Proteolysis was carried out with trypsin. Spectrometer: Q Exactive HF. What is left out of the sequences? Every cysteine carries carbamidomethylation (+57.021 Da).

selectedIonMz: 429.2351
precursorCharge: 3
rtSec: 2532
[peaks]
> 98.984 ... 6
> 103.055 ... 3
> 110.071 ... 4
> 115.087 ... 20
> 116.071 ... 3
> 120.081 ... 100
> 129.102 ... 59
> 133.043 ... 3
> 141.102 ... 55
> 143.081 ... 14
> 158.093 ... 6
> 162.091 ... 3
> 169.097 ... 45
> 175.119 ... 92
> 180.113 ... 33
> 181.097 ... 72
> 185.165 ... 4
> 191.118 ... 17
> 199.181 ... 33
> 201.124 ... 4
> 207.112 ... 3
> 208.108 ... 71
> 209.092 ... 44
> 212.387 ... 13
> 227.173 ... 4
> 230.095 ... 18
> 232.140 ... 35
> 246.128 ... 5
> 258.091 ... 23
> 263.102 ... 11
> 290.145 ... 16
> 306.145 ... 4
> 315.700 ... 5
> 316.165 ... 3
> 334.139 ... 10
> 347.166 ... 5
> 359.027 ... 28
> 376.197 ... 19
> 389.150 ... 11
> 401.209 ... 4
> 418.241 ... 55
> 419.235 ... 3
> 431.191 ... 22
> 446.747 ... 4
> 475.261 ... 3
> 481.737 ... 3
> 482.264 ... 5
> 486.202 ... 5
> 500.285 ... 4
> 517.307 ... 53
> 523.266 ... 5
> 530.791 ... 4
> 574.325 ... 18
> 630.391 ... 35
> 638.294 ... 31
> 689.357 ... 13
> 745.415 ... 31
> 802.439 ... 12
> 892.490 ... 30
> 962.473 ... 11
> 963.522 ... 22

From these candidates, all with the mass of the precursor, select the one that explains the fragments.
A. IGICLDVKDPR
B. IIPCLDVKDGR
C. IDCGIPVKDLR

B - IIPCLDVKDGR. b and y ions that find a matching peak: 1 for A, 10 for B and 4 for C.

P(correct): 99%
What each peak is: 133.043 immonium C(cam), 158.093 y1-17, 175.119 y1, 199.181 a2, 227.173 b2, 232.140 y2, 347.166 y3, 475.261 y4, 481.737 y8(2+), 574.325 y5, 689.357 y6, 802.439 y7, 962.473 y8